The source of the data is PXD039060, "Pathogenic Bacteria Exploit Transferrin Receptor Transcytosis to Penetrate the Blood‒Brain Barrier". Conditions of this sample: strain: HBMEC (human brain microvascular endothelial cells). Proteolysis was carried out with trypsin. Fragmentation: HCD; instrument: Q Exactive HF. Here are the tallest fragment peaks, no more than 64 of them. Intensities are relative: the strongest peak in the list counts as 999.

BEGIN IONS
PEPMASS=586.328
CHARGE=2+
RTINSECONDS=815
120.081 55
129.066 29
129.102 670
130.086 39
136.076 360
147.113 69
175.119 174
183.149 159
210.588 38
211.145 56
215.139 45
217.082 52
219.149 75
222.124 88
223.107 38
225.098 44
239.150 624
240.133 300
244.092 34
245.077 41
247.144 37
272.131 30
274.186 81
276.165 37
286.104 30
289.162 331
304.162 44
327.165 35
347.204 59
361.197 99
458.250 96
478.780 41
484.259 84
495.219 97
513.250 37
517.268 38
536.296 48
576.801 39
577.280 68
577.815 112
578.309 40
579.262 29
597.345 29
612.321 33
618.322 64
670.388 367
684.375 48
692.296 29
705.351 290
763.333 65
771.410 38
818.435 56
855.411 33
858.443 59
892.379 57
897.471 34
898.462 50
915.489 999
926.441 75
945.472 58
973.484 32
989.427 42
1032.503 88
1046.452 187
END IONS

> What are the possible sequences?
1. QKPISTLDNR (prob. 0.99)

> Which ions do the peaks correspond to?
175.119: y1, 183.149: internal-PI-28, 211.145: internal-PI, 215.139: internal-TL, 239.150: b2-18, 240.133: b2-17, 289.162: y2, 458.250: y8^2+, 517.268: y4, 577.815: precursor-17^2+, 618.322: y5, 705.351: y6, 818.435: y7, 897.471: y8-18, 898.462: y8-17, 915.489: y8

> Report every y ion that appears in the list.
y1, y2, y4, y5, y6, y7 and y8.

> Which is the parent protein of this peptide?
DnaJ homolog subfamily A member 1 (DNAJA1, P31689), residues 274 to 283.

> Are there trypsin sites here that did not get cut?
No site was missed.